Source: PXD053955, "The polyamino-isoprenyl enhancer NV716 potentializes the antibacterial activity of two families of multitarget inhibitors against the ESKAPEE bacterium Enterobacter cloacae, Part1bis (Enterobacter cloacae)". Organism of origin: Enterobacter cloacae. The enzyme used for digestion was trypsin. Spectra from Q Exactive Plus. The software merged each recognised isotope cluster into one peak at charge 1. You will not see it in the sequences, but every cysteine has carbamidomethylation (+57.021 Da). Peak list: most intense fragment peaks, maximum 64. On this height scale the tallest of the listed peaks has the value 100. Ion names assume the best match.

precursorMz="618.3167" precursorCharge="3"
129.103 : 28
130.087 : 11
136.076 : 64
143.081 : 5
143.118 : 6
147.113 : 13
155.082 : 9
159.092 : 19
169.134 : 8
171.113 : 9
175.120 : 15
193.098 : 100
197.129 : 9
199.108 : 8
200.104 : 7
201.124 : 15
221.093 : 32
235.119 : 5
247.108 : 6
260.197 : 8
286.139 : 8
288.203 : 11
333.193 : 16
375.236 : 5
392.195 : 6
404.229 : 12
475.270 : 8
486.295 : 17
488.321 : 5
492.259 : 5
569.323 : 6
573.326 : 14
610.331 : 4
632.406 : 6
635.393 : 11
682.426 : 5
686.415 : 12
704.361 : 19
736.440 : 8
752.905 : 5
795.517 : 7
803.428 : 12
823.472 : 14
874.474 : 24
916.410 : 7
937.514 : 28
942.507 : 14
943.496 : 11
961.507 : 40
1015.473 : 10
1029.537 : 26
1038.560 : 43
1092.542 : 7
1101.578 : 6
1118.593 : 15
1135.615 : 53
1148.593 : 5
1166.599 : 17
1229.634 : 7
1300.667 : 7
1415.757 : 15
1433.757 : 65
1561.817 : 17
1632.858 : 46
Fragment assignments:
147.113: y(1) +K
333.193: y(2) +W
404.229: y(3) +A
475.270: y(4) +A
942.507: y(8)
1029.537: y(9) +S
1166.599: y(10) +H
1433.757: y(13) +PGL
752.905: y(14)(2+) +A
1561.817: y(15) +G
1632.858: y(16) +A
221.093: b(2) +GY
129.103: y(1)-H2O
130.087: y(1)-NH3
1148.593: y(10)-H2O
1415.757: y(13)-H2O
193.098: a(2)
143.081: internal AA
143.118: internal GL-CO
155.082: internal PG
171.113: internal GL
200.104: internal AGA
492.259: internal PGLHS
136.076: imm. Y
159.092: imm. W
943.496: y(8) M+1
Suggested sequence: GYAGAPGLHSPEQIAAWK (99%)
Modified residues: none | Chemical formula: C85H125N23O24 | Calculated mass: 1851.9268 Da | Mass error: +0.8 ppm | Precursor neutral mass: 1851.928 Da | Order not fixed by the main ion series: G1-Y2, P6-L8, P11-I14